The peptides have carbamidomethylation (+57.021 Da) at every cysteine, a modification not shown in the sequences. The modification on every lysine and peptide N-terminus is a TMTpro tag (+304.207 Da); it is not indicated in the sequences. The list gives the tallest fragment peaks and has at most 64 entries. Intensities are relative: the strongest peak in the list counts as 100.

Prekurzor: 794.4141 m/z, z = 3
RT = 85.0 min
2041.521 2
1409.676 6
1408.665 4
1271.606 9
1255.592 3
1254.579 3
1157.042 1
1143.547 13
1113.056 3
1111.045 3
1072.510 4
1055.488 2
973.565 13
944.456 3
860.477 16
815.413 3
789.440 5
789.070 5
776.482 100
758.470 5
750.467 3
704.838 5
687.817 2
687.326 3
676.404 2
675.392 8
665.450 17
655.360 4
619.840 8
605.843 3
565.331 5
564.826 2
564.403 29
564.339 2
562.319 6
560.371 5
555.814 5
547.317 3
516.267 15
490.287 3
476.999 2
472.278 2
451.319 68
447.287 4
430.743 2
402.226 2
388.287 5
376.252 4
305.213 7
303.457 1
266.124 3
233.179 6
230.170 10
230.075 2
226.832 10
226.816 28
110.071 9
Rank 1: AAIDNAIHQAQELAN(deam)GFHR (98%)
Monoisotopic mass: 2380.2208 Da
Intensity explained: 31%
Backbone bonds with an ion: 13 of 18
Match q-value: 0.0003
Observed mass: 2380.220 Da
Annotated peaks: y4 516.267, y7 815.413, y8 944.456, y9 1072.510, y10 1143.547, y11 1271.606, y12 1408.665, y12^2 704.838, b1 376.252, b2 447.287, b3 560.371, b4 675.392, b5 789.440, b6 860.477, b7 973.565, b8^2 555.814, b9^2 619.840, b10^2 655.360, y9-NH3 1055.488, y11-NH3 1254.579, immonium H 110.071, whole tag 305.213, y11-NH3 M+1 1255.592, y12 M+1 1409.676

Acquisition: Digested with trypsin. The mass spectrometer used for acquisition was Orbitrap Fusion Lumos.